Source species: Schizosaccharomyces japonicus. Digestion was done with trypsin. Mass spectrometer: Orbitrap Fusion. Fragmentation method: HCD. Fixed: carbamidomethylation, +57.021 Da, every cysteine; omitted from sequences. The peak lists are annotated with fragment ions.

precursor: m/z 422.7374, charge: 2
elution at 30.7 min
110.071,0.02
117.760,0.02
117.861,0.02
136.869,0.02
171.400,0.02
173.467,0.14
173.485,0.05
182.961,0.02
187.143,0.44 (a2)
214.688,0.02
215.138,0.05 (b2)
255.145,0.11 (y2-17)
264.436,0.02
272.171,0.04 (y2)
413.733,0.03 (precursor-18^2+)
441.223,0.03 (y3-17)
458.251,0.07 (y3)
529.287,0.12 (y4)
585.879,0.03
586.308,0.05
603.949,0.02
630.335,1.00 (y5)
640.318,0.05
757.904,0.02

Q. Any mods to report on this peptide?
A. No reportable modification.

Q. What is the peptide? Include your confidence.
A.
* TITAWPR | very high

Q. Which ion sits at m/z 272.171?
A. m/z 272.171 represents y2, namely the last 2 residues (PR), charge 1+.

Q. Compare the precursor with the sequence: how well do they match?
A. m/z (calc) = 422.7374; error = 0.0 ppm.